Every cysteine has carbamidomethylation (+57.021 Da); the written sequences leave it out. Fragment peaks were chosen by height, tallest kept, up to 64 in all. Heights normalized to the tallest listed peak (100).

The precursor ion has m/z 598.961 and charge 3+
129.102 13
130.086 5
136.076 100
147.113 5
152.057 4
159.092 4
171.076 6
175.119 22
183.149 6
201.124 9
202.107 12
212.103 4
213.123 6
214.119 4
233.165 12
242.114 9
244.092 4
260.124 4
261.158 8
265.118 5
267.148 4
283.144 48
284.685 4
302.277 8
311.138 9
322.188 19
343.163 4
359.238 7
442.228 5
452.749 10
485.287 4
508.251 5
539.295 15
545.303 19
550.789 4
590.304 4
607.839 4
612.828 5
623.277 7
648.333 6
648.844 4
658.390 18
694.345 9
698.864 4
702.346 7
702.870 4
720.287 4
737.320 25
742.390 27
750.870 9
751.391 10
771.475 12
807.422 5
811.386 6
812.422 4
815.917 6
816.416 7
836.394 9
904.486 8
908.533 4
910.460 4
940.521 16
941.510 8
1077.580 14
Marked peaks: y1 = 175.12, a2 = 233.17, b2 = 261.16, y2 = 322.19, y4 = 508.25, y5 = 623.28, y6-NH3 = 720.29, y6 = 737.32, b8-H2O = 812.42, y7 = 836.39
Peptide: IFVGGLDQEVNDADFR (90%)
Calculated mass: 1793.8584 Da
Protein: RNA-binding protein, putative (Esi_0208_0011, D7FQT7)
Species: Ectocarpus siliculosus
Order taken from the database: I1-F2, V3-E9, A13-D14

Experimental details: Source organism: Ectocarpus siliculosus. The peptides result from digestion with trypsin. Data were collected with HCD fragmentation on Q Exactive HF-X.